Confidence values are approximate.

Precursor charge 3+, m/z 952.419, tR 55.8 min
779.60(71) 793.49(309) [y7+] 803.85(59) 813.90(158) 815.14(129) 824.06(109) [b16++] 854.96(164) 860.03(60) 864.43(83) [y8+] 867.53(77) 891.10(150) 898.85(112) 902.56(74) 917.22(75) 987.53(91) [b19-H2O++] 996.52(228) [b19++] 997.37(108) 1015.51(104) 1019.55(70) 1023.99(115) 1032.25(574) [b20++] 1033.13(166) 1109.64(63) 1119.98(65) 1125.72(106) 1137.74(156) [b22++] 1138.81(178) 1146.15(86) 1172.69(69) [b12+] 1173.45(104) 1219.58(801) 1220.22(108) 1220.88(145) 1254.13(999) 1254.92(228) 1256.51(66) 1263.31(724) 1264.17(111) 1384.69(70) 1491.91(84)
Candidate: VSAAGQTEGHPHDVM(ox)ITDEAPNYSPSE
Match confidence: 0.60
Other possibilities: none
Measured neutral mass: 2854.235 Da

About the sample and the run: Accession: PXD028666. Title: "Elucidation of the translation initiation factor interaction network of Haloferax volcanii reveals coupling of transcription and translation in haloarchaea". The sample comes from Haloferax volcanii. Recorded for this sample: material: cytoplasmic extract, nickel affinity eluate; extract: His6-tag co-affinity isolation, tryptic digest. Enzymatic digestion was performed using trypsin. Run on LTQ Orbitrap Velos, fragmented with CID. Low-resolution MS/MS; allow 0.5 m/z on fragment masses.